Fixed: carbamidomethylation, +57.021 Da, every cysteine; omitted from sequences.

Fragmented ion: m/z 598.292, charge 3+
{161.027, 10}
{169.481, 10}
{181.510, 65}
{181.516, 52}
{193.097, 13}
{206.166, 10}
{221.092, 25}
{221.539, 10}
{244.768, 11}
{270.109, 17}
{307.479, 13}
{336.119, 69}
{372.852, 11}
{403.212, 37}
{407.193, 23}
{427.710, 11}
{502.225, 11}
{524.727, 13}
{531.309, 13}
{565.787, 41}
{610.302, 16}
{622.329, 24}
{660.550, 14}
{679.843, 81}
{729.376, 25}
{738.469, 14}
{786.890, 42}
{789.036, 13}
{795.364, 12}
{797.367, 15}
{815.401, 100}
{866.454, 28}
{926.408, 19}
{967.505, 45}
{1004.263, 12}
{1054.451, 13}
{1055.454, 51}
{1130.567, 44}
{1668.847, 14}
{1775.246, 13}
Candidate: YGDVDIYTTSFKPMR (prob. 99%)
Modifications: none; Intensity explained: 55%; Backbone bonds with an ion: 10 of 14; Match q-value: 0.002; From protein: glutathione-disulfide reductase (CHLRE_09g396252v5, A0A2K3DEK4); Measured neutral mass: 1791.854 Da; Order not shown by the fragments: T9-F11, P13-R15
Labelled peaks: 193.10 -> a2, 221.09 -> b2, 336.12 -> b3, 403.21 -> y3, 531.31 -> y4, 565.79 -> y9²⁺, 622.33 -> y10²⁺, 679.84 -> y11²⁺, 729.38 -> y12²⁺, 786.89 -> y13²⁺, 815.40 -> y14²⁺, 866.45 -> y7, 967.51 -> y8, 1130.57 -> y9

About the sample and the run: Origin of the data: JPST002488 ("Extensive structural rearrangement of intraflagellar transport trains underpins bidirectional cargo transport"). The origin of the sample is Chlamydomonas reinhardtii. The sample: strain: CC-4422 (dhc1b-3, mt+); genotype: dhc1b-3 temperature-sensitive dynein-2 heavy chain mutant; material: cilia; treatment: 34 °C for 10 hours, in situ DSSO cross-linking; medium: Tris-acetate-phosphate (TAP); extract: DSSO cross-linked peptides, size exclusion chromatography fraction; fraction: SEC A2. Protease used: trypsin. Recorded on Orbitrap Eclipse.